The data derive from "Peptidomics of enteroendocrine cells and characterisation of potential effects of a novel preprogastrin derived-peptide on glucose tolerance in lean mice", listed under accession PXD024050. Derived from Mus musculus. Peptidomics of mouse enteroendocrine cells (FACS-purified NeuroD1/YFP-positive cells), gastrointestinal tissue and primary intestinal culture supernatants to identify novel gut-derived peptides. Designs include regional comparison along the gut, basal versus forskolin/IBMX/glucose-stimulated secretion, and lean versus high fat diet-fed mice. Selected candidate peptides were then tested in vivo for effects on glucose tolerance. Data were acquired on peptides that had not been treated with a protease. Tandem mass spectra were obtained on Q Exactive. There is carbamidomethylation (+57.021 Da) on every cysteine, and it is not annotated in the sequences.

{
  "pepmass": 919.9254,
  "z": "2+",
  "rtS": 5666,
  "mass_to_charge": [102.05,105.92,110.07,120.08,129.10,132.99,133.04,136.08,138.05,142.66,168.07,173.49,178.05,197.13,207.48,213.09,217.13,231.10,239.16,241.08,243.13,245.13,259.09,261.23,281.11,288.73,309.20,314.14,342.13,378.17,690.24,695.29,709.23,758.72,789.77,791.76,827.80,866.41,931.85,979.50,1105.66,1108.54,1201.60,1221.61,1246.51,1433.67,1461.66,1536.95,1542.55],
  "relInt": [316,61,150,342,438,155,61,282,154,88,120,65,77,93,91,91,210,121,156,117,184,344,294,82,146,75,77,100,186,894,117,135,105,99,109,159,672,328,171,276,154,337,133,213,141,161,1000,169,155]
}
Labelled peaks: y2 = 281.11, y3 = 378.17, y7 = 866.41, y8 = 979.50, y9 = 1108.54, y10 = 1221.61, b2 = 231.10, b12 = 1461.66, b2-H2O = 213.09, b3-H2O = 342.13, a1 = 102.05, int. PF-CO = 217.13, int. EE-H2O = 241.08, int. EL = 243.13, int. PF = 245.13, int. EE = 259.09, immonium F = 120.08
Likeliest peptide: ETEEELEIRFNAPFD, confident, 99%
Intensity explained: 53%; Bonds covered: 7 of 14; From protein: Appetite-regulating hormone (Ghrl, Q9EQX0); Position in protein: 67-81; Organism: Mus musculus; Precursor neutral mass: 1837.836 Da